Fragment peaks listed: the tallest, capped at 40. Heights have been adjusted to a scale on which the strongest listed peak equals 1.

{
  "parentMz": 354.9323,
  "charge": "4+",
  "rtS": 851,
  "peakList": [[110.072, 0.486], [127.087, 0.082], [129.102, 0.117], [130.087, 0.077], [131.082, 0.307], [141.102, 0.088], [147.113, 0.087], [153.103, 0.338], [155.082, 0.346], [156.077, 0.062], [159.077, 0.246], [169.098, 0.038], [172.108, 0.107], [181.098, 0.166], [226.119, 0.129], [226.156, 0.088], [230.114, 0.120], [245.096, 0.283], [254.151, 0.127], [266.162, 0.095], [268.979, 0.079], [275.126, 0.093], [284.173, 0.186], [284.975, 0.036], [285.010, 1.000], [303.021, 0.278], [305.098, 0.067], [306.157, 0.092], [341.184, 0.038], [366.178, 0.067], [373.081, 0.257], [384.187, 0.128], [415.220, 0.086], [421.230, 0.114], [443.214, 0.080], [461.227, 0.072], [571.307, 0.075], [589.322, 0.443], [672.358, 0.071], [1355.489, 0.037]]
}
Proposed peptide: SAAPGVTPM[Oxidation]PAHHK
Conf.: almost certain, 99%
Alternative assignments: -
Formula: C61H97N19O18S
Calculated mass: 1415.6980 Da
Precursor mass error: +1.5 ppm
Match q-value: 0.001
Source protein: 2-methylcitrate dehydratase (SMACR_01359, A0A8S8ZW27)
Species: Sordaria macrospora
Labelled peaks:
imm. H 110.07
y5 589.32
a2 131.08
b2 159.08
y2 284.17
internal-APG 226.12
b5 384.19
internal-PGV 254.15
b3 230.11
y1-H2O 129.10
y3 421.23
y2-H2O 266.16
internal-PAH 306.16
y1 147.11
internal-PAHH 443.21
y1-NH3 130.09
y6-CH4SO 672.36
b5-H2O 366.18

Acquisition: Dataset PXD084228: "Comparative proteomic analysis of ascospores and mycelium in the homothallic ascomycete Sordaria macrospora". Source organism: Sordaria macrospora. Sample details: genotype: wild type; medium: SWG medium. The sample was digested using trypsin. The fragmentation method was HCD, and the measurements were made on Q Exactive HF.